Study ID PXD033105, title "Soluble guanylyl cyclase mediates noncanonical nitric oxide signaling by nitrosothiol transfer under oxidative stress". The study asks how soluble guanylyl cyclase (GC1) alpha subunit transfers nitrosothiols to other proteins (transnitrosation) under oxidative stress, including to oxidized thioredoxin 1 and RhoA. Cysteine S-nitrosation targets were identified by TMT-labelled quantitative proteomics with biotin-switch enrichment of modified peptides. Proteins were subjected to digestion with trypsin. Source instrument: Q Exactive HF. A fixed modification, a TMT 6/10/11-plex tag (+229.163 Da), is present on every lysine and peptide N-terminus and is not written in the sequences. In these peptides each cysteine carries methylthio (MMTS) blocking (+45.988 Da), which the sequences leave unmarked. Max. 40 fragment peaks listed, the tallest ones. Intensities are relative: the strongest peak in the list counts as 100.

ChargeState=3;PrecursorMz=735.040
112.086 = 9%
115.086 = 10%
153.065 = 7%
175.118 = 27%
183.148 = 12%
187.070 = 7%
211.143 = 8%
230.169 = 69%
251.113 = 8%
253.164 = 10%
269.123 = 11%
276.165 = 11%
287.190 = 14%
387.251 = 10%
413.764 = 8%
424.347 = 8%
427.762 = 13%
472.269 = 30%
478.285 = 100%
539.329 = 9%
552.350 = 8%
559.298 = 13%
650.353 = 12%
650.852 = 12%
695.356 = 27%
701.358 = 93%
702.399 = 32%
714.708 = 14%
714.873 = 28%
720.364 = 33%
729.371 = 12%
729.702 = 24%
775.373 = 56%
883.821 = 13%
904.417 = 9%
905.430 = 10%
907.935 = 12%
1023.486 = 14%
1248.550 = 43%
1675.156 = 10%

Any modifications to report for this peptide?
None to report.

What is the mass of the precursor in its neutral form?
Applying (m/z − 1.00728) × 3 yields 2202.098 Da.

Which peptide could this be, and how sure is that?
1) GQGSTDEGTADERAPLIRT | 0.99

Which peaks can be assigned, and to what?
- 276.17: y2
- 413.76: y7++
- 478.29: y8++
- 650.35: y12++
- 714.87: y13++
- 287.19: b1
- 472.27: b3
- 559.30: b4
- 775.37: b6
- 904.42: b7
- 1248.55: b11
- 907.94: b16++
- 387.25: a2
- 729.37: parent-NH3+++
- 183.15: int PL-CO
- 187.07: int EG
- 211.14: int PL
- 112.09: R-NH3 immonium
- 230.17: whole tag
- 650.85: y12++ 13C
- 729.70: parent-NH3+++ 13C

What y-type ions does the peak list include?
y2, y7, y8, y12 and y13.

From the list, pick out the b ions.
b1, b3, b4, b6, b7, b11 and b16.